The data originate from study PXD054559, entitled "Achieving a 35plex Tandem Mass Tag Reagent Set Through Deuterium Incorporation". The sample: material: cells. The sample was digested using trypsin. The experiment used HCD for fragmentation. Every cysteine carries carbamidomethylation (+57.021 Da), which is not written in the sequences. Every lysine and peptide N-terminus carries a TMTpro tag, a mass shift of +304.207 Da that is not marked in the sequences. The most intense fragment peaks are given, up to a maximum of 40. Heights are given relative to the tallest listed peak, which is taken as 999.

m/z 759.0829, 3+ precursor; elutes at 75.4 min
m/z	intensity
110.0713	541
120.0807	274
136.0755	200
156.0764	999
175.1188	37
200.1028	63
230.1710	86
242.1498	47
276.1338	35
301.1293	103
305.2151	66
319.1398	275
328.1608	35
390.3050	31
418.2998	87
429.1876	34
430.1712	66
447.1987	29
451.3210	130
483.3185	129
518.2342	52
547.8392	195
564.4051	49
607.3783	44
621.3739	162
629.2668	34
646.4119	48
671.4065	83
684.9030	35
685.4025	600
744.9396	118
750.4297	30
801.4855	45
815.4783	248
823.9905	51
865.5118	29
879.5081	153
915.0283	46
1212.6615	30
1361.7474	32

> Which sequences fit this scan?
{"IKDEFQFLQAQYH": "99%"}

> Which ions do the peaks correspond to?
156.0764 y1
685.4025 b6(2+)
110.0713 H immonium
319.1398 y2
120.0807 F immonium
815.4783 b8(2+)
136.0755 Y immonium
547.8392 b4(2+)
621.3739 b5(2+)
879.5081 b9(2+)
483.3185 b3(2+)
301.1293 y2-H2O
418.2998 b1
430.1712 y3-NH3
305.2151 intact tag
200.1028 int(QA)
518.2342 y4
242.1498 int(LQ)
915.0283 b10(2+)
328.1608 int(QAQ)
276.1338 int(FQ)
429.1876 y3-H2O
629.2668 y5-NH3
390.3050 a1
750.4297 b7-NH3(2+)
447.1987 y3